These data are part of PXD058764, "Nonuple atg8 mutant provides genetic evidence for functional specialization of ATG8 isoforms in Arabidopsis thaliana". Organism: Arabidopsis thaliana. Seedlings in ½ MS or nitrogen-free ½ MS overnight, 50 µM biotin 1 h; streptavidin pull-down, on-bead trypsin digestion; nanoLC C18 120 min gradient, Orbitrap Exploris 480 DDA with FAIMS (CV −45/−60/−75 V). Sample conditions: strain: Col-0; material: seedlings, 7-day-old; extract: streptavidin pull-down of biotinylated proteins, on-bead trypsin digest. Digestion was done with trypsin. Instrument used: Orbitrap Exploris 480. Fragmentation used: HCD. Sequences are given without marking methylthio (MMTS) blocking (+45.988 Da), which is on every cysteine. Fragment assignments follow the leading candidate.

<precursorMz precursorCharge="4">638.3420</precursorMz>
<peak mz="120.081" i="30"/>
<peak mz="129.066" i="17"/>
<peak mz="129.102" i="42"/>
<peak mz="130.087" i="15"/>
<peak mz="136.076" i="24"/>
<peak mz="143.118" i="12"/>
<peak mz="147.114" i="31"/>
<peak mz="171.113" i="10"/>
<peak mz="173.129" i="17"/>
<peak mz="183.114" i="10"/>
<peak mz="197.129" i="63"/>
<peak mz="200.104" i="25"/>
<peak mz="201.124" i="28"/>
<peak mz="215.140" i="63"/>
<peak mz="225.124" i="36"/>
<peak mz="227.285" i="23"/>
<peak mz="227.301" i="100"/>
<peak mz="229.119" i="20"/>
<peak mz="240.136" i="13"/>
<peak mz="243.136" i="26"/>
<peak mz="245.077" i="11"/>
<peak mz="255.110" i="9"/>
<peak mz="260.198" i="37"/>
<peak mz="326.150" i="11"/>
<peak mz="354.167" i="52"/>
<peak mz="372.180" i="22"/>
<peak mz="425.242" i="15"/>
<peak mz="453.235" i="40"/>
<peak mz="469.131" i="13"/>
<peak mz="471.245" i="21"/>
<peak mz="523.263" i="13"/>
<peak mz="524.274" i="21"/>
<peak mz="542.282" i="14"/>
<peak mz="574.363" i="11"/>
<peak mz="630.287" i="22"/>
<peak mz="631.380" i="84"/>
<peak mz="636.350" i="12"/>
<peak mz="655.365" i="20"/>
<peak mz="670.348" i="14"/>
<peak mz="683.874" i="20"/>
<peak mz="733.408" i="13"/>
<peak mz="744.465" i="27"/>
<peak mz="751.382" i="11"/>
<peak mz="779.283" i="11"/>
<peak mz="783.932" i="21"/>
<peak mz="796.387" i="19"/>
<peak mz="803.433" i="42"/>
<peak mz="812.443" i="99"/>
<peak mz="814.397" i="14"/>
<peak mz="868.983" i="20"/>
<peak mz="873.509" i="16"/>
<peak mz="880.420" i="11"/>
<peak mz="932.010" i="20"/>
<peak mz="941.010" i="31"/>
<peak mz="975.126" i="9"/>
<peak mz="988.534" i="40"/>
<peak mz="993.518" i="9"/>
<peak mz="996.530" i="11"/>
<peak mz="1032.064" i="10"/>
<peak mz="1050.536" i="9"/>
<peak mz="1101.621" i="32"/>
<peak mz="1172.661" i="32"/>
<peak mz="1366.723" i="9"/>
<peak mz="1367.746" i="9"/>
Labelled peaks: y1+ at 147.114 | y2+ at 260.198 | y5+ at 574.363 | y6+ at 631.380 | y7+ at 744.465 | y8+ at 873.509 | y9+ at 988.534 | y10+ at 1101.621 | y11+ at 1172.661 | y12++ at 655.365 | y13++ at 683.874 | y14++ at 733.408 | y15++ at 783.932 | y16++ at 812.443 | y17++ at 868.983 | y19++ at 941.010 | b2+ at 243.136 | b3+ at 372.180 | b4+ at 471.245 | b5+ at 542.282 | b6+ at 670.348 | b8+ at 814.397 | y1-H2O+ at 129.102 | y1-NH3+ at 130.087 | y16-H2O++ at 803.433 | y19-H2O++ at 932.010 | y20-NH3++ at 996.530 | b2-H2O+ at 225.124 | b3-H2O+ at 354.167 | b4-H2O+ at 453.235 | b5-H2O+ at 524.274 | b8-H2O+ at 796.387 | a2+ at 215.140 | int. VA-CO at 143.118 | int. VA at 171.113 | int. SL-CO at 173.129 | int. SL-H2O at 183.114 | int. AQ at 200.104 | int. SL at 201.124 | int. EV at 229.119 | int. DE at 245.077
Best hit: EIEVAQGSLGTVGHAIDELGNTVLK
Posterior probability: 0.99
Could also be: none found
Modifications: none | Molecular formula: C110H184N30O39 | Monoisotopic mass: 2549.3337 Da | Precursor mass error: +2.0 ppm | Share of listed intensity explained: 71% | Cleavages seen: 20 of 24 | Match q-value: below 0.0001 | Order not fixed by the main ion series: E1-I2, G7-S8, N21-V23